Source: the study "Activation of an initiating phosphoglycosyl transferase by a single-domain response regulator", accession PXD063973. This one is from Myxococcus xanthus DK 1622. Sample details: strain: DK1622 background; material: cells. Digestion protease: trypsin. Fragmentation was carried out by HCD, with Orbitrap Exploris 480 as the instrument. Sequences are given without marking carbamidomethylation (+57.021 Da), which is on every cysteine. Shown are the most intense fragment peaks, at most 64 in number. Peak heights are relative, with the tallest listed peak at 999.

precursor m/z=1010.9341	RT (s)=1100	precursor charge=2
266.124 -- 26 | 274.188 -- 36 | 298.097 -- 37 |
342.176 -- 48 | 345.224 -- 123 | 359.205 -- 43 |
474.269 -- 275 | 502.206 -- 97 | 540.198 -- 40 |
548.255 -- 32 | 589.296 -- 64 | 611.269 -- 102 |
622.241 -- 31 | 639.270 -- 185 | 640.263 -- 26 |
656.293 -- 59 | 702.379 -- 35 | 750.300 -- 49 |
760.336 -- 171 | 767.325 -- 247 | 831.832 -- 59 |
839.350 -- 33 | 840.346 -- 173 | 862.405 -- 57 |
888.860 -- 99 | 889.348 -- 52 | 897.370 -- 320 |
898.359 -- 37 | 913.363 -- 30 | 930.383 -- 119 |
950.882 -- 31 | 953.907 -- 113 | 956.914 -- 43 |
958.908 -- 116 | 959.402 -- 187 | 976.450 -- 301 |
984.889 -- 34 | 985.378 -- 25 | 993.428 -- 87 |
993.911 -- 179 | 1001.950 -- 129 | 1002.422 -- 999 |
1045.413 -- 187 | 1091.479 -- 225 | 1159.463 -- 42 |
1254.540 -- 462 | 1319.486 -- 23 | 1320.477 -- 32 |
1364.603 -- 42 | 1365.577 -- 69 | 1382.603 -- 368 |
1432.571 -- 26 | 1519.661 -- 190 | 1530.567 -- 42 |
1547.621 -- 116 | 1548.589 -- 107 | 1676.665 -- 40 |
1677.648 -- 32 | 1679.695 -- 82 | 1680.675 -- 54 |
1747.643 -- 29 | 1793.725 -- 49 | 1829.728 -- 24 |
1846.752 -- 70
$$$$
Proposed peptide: NLNCHQYDNCLDEAVR (confident)
Mods: only the fixed ones; Formula: C81H125N27O30S2; Calculated mass: 2019.8527 Da; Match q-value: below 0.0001; Source protein: Uncharacterized protein (MXAN_4033, Q1D561); Protein positions: 28-43; Taxon: Myxococcus xanthus
Annotated peaks: internal HQ = 266.124; y2 = 274.188; internal CH = 298.097; b3 = 342.176; y3 = 345.224; y4 = 474.269; b4 = 502.206; internal NCHQ = 540.198; y5 = 589.296; a5 = 611.269; b5-NH3 = 622.241; b5 = 639.270; y6 = 702.379; b6-NH3 = 750.300; y12++ = 760.336; b6 = 767.325; y13-NH3++ = 831.832; y13++ = 840.346; y7 = 862.405; y14-NH3++ = 888.860; y14++ = 897.370; b7-NH3 = 913.363; b7 = 930.383; y15++ = 953.907; y8 = 976.450; prec-NH3++ = 1002.422; b8 = 1045.413; y9 = 1091.479; b9 = 1159.463; y10 = 1254.540; b10 = 1319.486; y11-H2O = 1364.603; y11-NH3 = 1365.577; y11 = 1382.603; b11 = 1432.571; y12 = 1519.661; b12-NH3 = 1530.567; b12 = 1547.621; b13 = 1676.665; y13 = 1679.695; y14 = 1793.725; b15-NH3 = 1829.728; b15 = 1846.752